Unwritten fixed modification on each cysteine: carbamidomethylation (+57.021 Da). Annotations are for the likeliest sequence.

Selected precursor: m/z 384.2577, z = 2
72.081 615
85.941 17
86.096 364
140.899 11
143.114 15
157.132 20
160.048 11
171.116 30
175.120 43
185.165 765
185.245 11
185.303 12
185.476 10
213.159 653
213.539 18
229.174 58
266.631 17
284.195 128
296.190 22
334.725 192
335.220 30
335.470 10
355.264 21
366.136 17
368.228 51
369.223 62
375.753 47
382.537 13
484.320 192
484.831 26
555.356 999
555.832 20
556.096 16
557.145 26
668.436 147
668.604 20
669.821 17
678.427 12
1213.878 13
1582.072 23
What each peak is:
175.120 → y1 +R
484.320 → y4 +VLP
555.356 → y5 +A
668.436 → y6 +L
334.725 → y6++
213.159 → b2 +VL
284.195 → b3 +A
368.228 → y3-NH3
185.165 → a2
72.081 → immonium V
86.096 → immonium L/I
Peptide call: VLAVLPR 0.50 or VLAVPLR 0.05 or VLALPVR 0.05
Another sequence also explains some of the peaks.
Measured neutral mass: 766.501 Da

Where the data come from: Digestion: trypsin. Fragmented using CID.